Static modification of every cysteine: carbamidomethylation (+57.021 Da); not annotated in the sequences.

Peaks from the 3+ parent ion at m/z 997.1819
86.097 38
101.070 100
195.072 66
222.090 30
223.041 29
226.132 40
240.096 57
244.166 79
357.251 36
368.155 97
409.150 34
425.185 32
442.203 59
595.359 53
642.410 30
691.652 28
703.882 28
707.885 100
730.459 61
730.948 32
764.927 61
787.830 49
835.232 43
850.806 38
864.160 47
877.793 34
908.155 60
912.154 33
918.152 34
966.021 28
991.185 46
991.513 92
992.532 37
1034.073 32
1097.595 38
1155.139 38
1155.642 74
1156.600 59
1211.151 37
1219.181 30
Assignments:
y2 +PK: 244.166
y3 +L: 357.251
y5 +TH: 595.359
y12++: 707.885
y20++: 1155.139
y21++ +Q: 1219.181
b2 +(pyro)-QQ: 240.096
b3 +Q: 368.155
b4 +G: 425.185
b2-H2O: 222.090
p-H2O+++: 991.185
p-NH3+++: 991.513
int(QQGQ): 442.203
L/I immonium: 86.097
Q immonium: 101.070
y20++ isotope: 1155.642
Candidate peptides:
1) (pyro)-QQQGQQGQQLQQVISRIYQTATHLPK | probable
Monoisotopic mass: 2988.5530 Da
Mass error: -9.7 ppm
Matched intensity: 50%
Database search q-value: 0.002
From protein: Bifunctional inhibitor/plant lipid transfer protein/seed storage helical domain-containing protein (BOLC1T03708H, A0A3P6GAV5)
Position in protein: 134-159
Precursor neutral mass: 2988.524 Da
Residues whose order the peaks leave open: Q1-Q2, G7-I14, S15-A21, T22-H23, P25-K26

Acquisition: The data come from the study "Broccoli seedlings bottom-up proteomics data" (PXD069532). Species of origin: Brassica oleracea var. italica. The sample: material: seedlings. Proteolysis: trypsin. Recorded with HCD fragmentation (instrument: 6550 iFunnel Q-TOF LC/MS).